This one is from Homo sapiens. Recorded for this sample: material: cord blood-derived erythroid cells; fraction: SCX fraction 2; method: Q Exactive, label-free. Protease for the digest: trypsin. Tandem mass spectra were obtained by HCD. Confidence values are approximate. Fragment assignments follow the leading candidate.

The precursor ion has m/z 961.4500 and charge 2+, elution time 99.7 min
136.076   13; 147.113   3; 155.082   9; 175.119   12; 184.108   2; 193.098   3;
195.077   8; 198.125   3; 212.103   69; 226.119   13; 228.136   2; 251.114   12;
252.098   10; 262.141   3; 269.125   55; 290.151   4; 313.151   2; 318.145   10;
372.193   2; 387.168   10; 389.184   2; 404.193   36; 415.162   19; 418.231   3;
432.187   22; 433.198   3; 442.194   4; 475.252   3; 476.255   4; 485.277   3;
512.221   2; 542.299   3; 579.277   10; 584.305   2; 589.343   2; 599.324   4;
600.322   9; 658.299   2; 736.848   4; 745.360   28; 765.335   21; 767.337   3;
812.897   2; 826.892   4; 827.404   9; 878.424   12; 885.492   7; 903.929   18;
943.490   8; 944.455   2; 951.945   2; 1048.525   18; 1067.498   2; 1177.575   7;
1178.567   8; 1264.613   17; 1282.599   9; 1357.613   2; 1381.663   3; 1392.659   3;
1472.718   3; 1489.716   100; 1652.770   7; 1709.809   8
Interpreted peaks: 136.08 imm(Y) | 155.08 internal PG | 175.12 y1 | 184.11 a2 | 195.08 b2-NH3 | 198.13 internal PQ-CO | 212.10 b2 | 226.12 internal PQ | 251.11 b3-H2O | 252.10 b3-NH3 | 269.13 b3 | 313.15 internal PQS | 318.15 internal PGY | 389.18 internal YPQ | 404.19 a4 | 415.16 b4-NH3 | 432.19 b4 | 442.19 internal PQSE | 512.22 b5-NH3 | 579.28 y4 | 736.85 y13-NH3^2 | 745.36 y13^2 | 765.34 y6 | 826.89 y14^2 | 878.42 y7 | 903.93 y16^2 | 951.95 prec-H2O^2 | 1048.53 y9 | 1177.58 y10 | 1264.61 y11 | 1392.66 y12 | 1489.72 y13 | 1652.77 y14 | 1709.81 y15
Peptide candidates:
* NPGYPQSEGLLGEC[Carbamidomethyl]MIR selected as M+1 (0.90)
Modified residues: carbamidomethylation on C14
Formula: C81H129N23O27S2
Calculated monoisotopic mass: 1919.8870 Da
Intensity explained: 82%
Cleavages seen: 12 of 16
Protein: Endophilin-A2 (SH3GL1, Q99961)
Residues: 83-99
Neutral mass: 1920.885 Da (M+1 peak)